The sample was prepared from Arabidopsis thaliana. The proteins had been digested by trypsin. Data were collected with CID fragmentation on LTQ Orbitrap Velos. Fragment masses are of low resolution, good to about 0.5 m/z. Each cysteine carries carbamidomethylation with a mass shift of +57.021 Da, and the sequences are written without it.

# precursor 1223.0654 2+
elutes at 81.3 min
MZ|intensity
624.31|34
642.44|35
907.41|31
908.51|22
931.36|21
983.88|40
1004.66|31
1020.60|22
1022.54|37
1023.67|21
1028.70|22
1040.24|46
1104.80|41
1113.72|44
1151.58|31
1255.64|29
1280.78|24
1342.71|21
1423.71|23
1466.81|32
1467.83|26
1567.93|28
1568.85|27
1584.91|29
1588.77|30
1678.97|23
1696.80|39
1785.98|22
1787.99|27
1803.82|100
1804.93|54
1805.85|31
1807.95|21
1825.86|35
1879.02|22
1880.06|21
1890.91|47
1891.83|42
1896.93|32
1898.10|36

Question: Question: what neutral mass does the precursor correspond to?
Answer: 2444.116 Da, calculated as (m/z − 1.00728) × 2.

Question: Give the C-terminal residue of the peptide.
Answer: Asparagine [N].

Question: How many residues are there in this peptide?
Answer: The peptide has 23 residues.

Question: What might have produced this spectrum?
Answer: EKPTVSPPSVEEGETEEASLESN (prob. 99%)

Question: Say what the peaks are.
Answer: y13 = 1423.71, y17 = 1803.82, y18 = 1890.91, b6 = 642.44, b10 = 1022.54, b11 = 1151.58, b12 = 1280.78, b14 = 1466.81, b15 = 1567.93, b16 = 1696.80, b17 = 1825.86, b18 = 1896.93, b21++ = 1113.72, b6-H2O = 624.31, b10-H2O = 1004.66, b16-H2O = 1678.97, b17-H2O = 1807.95, b18-H2O = 1879.02, b10 M+1 = 1023.67, b14 M+1 = 1467.83, b15 M+1 = 1568.85, y17 M+1 = 1804.93, b18-H2O M+1 = 1880.06, y18 M+1 = 1891.83, b18 M+1 = 1898.10

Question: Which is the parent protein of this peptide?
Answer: RNA-binding protein CP33, chloroplastic (CP33, Q39061), residues 299 to 321 (shared; other genes: 3).

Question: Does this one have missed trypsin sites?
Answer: The peptide contains none.